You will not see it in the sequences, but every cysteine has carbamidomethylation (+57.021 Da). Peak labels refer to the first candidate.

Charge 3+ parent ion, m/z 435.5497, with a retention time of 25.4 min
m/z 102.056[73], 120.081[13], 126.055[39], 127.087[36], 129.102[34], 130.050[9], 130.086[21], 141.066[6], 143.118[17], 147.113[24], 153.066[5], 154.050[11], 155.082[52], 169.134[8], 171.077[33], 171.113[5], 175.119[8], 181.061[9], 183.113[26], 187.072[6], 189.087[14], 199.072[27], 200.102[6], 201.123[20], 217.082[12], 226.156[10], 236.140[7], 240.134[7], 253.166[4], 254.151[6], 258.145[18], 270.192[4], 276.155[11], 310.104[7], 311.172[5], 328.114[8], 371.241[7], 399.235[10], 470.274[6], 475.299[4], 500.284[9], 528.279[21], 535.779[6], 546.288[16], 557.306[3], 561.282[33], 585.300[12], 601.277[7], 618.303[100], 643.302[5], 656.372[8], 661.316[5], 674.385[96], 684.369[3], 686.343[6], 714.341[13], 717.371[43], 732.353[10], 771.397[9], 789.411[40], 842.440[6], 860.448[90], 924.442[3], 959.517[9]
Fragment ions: 147.113 y1; 276.155 y2; 674.385 y5; 789.411 y6; 860.448 y7; 959.517 y8; 217.082 b2; 129.102 y1-H2O; 130.086 y1-NH3; 258.145 y2-H2O; 656.372 y5-H2O; 771.397 y6-H2O; 842.440 y7-H2O; 535.779 y9-H2O++; 199.072 b2-H2O; 328.114 b3-H2O; 102.056 a1; 189.087 a2; 399.235 internal LRE; 528.279 internal LREE
Best match: ESEVADLREEK
Assignment confidence: 99%
Elemental formula: C53H89N15O23
Calculated mass: 1303.6256 Da
Mass error: +1.3 ppm
Observed mass: 1303.627 Da

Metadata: This sample is of Schistosoma mansoni origin. Protease for the digest: trypsin.